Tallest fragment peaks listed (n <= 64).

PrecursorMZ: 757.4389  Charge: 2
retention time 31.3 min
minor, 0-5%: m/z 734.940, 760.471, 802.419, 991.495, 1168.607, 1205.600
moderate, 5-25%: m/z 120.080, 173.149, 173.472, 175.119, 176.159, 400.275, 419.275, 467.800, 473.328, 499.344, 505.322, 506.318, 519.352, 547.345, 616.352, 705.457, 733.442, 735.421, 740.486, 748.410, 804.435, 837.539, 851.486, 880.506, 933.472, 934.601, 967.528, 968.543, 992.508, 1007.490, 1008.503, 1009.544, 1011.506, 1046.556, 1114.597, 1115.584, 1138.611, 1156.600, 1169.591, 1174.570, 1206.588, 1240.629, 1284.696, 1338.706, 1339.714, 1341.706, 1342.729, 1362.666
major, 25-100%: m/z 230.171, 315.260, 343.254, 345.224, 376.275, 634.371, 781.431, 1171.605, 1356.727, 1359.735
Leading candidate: (+229.16)-IGFSVFEEK(+229.16)
How sure: 0.99
Monoisotopic mass: 1512.8594 Da; Backbone bonds with an ion: 8 of 8; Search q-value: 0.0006; From protein: eIF-4F 25 kDa subunit (CHLRE_03g199900v5, A8IXR5); Protein's organism: Chlamydomonas reinhardtii; Measured neutral mass: 1512.863 Da; Residues the ladder does not order: none
Annotation:
y1 376.275
y2 505.322
y4 781.431
y6 967.528
y7 1114.597
y8 1171.605
b1 343.254
b2 400.275
b3 547.345
b4 634.371
b5 733.442
b6 880.506
b7 1009.544
b8 1138.611
y3-H2O 616.352
a1 315.260
a3 519.352
Imm-F 120.080
cleaved tag 230.171

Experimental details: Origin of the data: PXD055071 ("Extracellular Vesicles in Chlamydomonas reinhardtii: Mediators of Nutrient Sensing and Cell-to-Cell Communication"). The sample material stems from Chlamydomonas reinhardtii. Conditions of this sample: material: extracellular vesicles from culture medium. enzyme=trypsin. The instrument was Orbitrap Fusion, and the fragmentation method was HCD.